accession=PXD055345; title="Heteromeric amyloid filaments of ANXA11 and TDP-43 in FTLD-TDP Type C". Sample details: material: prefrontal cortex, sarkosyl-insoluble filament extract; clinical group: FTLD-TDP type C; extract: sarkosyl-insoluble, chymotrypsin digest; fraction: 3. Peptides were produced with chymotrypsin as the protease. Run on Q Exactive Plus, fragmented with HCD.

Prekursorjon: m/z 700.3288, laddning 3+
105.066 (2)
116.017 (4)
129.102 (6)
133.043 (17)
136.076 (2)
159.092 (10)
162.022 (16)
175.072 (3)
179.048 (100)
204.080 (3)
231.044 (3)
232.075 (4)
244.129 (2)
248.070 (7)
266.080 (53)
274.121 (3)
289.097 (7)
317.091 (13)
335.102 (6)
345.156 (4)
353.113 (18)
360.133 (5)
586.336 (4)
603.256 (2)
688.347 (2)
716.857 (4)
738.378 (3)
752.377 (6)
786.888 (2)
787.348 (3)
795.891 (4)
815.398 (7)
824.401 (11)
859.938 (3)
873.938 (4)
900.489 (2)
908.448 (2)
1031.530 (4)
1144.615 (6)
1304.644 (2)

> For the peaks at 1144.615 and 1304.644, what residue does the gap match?
The distance between the peaks is 160.029, which fits the residue mass of cysteine (C) with carbamidomethylation, 160.031.

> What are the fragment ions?
179.048 is y1; 266.080 is y2; 353.113 is y3; 345.156 is b3; 586.336 is b5; 900.489 is b8; 1031.530 is b9; 1144.615 is b10; 1304.644 is b11; 688.347 is b12^2+; 716.857 is b13^2+; 752.377 is b14^2+; 795.891 is b15^2+; 824.401 is b16^2+; 873.938 is b17^2+; 248.070 is y2-H2O; 335.102 is y3-H2O; 786.888 is b15-H2O^2+; 815.398 is b16-H2O^2+; 908.448 is b18-H2O^2+; 175.072 is internal SS; 204.080 is internal C[Carbamidomethyl]A-CO; 232.075 is internal C[Carbamidomethyl]A; 244.129 is internal KD; 274.121 is internal IC[Carbamidomethyl]; 289.097 is internal C[Carbamidomethyl]AG; 360.133 is internal C[Carbamidomethyl]AGA; 133.043 is imm(C(cam)); 159.092 is imm(W)

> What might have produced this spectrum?
WGTKIKDAMIC[Carbamidomethyl]AGASGVSSC[Carbamidomethyl] [0.99]

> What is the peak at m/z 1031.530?
The signal at m/z 1031.530 is annotated b9: the first 9 residues (WGTKIKDAM), charge 1+.

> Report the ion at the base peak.
The peak at m/z 179.048 belongs to y1, i.e. the last residue (C), charge 1+.